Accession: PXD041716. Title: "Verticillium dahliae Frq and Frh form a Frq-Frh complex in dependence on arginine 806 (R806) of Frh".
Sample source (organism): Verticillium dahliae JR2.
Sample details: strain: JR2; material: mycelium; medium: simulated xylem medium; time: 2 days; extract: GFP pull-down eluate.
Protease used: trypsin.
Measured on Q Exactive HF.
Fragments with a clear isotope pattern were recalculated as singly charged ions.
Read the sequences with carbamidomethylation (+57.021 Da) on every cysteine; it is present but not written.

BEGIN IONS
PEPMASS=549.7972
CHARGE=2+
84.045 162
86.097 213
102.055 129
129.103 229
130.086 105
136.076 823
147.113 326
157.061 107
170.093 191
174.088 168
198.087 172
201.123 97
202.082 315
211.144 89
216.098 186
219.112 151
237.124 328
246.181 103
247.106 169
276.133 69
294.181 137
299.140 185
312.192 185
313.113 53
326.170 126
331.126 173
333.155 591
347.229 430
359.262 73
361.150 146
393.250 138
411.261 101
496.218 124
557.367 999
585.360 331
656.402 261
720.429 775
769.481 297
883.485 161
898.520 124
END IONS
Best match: GGTYYPITVK
Reliability: 0.99
Could also be: none in contention
Modifications: none
Elemental formula: C52H79N11O15
Theoretical neutral mass: 1097.5757 Da
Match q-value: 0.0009
Precursor neutral mass: 1097.580 Da
Order not fixed by the main ion series: G1-T3, P6-I7
Identified fragments:
y5 557.367
Imm-Y 136.076
y6 720.429
y3 347.229
y1 147.113
y1-18 129.103
Imm-L/I 86.097
b3 216.098
int PIT 312.192
b3-18 198.087
y7 883.485
b4-18 361.150
int PIT-18 294.181
y1-17 130.086
y2 246.181
int PITV 411.261
int TV 201.123
int PI 211.144